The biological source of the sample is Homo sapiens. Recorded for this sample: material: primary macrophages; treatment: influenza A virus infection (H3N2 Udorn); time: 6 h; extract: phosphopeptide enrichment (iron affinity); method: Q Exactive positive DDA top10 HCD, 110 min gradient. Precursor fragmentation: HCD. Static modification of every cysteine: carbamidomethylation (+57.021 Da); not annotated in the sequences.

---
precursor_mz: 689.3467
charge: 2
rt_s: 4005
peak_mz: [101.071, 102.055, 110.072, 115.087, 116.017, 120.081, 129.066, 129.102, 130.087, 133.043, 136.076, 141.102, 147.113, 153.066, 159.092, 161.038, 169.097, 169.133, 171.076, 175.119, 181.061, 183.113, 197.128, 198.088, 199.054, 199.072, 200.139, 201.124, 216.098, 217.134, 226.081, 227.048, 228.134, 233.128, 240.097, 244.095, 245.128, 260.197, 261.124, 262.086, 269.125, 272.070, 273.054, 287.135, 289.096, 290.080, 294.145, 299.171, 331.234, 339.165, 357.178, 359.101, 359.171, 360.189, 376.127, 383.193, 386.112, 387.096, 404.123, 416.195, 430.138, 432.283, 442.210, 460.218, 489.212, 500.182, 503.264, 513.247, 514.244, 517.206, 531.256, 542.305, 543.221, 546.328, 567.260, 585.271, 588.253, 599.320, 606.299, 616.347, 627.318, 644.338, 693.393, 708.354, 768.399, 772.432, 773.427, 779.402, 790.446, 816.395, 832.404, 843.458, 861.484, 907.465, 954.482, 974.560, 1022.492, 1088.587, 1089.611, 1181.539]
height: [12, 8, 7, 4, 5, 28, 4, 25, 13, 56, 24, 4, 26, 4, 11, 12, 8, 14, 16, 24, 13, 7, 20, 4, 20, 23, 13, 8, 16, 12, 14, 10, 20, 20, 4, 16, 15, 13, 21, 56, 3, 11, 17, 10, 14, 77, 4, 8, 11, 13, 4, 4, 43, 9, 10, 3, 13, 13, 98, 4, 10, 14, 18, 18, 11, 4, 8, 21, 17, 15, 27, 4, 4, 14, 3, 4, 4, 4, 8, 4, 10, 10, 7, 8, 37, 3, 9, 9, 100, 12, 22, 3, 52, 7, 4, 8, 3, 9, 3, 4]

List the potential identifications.
CENLAPFNTALK
Assignment confidence: firm, 99%

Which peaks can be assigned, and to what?
102.055 Imm-E; 120.081 Imm-F; 129.102 y1-H2O; 130.087 y1-NH3; 133.043 a1; 141.102 internal AP-CO; 147.113 y1; 169.097 internal AP; 198.088 internal NT-H2O; 200.139 internal NL-CO; 216.098 internal NT; 217.134 internal PF-CO; 228.134 internal NL; 245.128 internal PF; 260.197 y2; 262.086 a2; 269.125 internal NTA-H2O; 272.070 b2-H2O; 287.135 internal NTA; 290.080 b2; 299.171 internal NLA; 331.234 y3; 339.165 internal ENL-H2O; 357.178 internal ENL; 359.171 internal PFN; 376.127 a3; 386.112 b3-H2O; 387.096 b3-NH3; 404.123 b3; 432.283 y4; 460.218 internal PFNT; 489.212 a4; 500.182 b4-NH3; 517.206 b4; 531.256 internal PFNTA; 546.328 y5; 644.338 internal PFNTAL; 693.393 y6; 772.432 y7-H2O; 790.446 y7; 861.484 y8; 974.560 y9

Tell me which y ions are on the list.
y1, y2, y3, y4, y5, y6, y7, y8 and y9.

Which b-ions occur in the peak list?
b2, b3 and b4.

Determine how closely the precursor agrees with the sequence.
By calculation the m/z is 689.3452, which means an error of +2.2 ppm.